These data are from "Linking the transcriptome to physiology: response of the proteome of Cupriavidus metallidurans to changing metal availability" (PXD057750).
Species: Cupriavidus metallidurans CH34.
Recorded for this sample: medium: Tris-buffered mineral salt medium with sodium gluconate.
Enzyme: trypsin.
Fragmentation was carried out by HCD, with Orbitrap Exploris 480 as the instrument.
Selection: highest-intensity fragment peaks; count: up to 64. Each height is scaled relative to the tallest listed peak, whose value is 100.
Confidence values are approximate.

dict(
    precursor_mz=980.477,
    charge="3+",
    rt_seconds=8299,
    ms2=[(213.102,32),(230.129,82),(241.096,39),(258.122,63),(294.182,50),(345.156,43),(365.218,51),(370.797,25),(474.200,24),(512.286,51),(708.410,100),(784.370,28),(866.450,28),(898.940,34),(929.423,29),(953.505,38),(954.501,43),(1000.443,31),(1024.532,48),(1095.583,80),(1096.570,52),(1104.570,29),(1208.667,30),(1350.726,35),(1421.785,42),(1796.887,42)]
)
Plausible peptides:
1) WASC(cam)NIFSTQDHAAAAIAASGTPVFAFK (0.90)
Modified residues: carbamidomethylation on C4 | Intensity explained: 68% | Backbone bonds with an ion: 13 of 27 | Protein's organism: Cupriavidus metallidurans
Fragment ions: a2 = 230.129, b2 = 258.122, y2 = 294.182, b3 = 345.156, y3 = 365.218, y4 = 512.286, y6 = 708.410, y9 = 953.505, y9+i = 954.501, y10 = 1024.532, y11 = 1095.583, y22^2 = 1104.570, y12 = 1208.667, y14 = 1350.726, y15 = 1421.785